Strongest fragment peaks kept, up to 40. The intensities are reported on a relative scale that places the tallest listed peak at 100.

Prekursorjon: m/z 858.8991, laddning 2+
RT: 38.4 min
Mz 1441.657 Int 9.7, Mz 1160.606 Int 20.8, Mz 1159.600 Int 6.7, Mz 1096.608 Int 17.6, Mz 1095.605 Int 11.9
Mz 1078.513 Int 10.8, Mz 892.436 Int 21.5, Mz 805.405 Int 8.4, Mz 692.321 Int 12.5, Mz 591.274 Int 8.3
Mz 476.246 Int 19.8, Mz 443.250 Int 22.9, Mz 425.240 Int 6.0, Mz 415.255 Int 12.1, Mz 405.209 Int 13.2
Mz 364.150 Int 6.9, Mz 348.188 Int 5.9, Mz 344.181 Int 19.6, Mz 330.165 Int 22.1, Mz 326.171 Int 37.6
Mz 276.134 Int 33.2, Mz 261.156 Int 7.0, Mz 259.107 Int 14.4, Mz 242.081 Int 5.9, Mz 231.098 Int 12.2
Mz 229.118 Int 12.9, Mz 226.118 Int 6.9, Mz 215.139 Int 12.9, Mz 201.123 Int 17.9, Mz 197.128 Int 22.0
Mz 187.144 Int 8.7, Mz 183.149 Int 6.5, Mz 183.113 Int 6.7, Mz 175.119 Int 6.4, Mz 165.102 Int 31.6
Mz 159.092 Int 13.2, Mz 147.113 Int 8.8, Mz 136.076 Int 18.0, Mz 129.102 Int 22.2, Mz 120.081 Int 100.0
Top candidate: FQTDFWAITDSGSNK
How sure: 99%
Alternatives: none found
Mass error: +2.6 ppm | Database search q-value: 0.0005 | Order not shown by the fragments: F1-Q2, T3-F5, A7-S11
Peak annotations: 147.113 [y1], 261.156 [y2], 348.188 [y3], 405.209 [y4], 892.436 [y9], 1078.513 [y10], 1441.657 [y13], 276.134 [b2], 129.102 [y1-H2O], 259.107 [b2-NH3], 330.165 [int ITD], 364.150 [int TDF], 120.081 [imm F], 159.092 [imm W]

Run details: Proteins were proteolysed with trypsin. These are HCD spectra acquired on Q Exactive.